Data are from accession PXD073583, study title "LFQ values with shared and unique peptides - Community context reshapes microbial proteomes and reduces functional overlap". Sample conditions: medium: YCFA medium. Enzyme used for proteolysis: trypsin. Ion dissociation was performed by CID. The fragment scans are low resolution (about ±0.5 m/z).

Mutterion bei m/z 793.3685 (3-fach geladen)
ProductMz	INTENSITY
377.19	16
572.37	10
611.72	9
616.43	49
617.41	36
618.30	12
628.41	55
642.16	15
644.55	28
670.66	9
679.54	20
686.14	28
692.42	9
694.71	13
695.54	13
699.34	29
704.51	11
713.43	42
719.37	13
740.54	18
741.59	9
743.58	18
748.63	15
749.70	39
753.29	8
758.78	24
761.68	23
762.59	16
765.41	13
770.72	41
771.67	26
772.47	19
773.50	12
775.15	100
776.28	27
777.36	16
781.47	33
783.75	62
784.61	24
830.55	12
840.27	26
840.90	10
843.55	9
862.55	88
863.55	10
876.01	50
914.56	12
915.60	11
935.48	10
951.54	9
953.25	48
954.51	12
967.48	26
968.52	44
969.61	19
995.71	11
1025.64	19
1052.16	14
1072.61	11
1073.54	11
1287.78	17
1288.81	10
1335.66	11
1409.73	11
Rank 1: EFQQGEAYPDSTYYAPAAITR, 90%
PTMs: none | Formula: C107H152N26O36 | Calculated monoisotopic mass: 2377.0863 Da | Precursor error: -1.1 ppm | Share of listed intensity explained: 33% | Bonds covered: 7 of 20 | Species: Butyrivibrio fibrisolvens | Neutral mass: 2377.084 Da | Order not fixed by the main ion series: E1-E6, A7-Y8, P9-T12, P16-A18, I19-R21
Marked peaks:
628.41  y6+
699.34  y7+
862.55  y8+
1025.64  y9+
713.43  y13++
830.55  y15++
719.37  b6+
953.25  b8+
758.78  b13++
840.27  b14++
876.01  b15++
995.71  b18++
749.70  b13-H2O++
377.19  a3+
863.55  y8+ M+1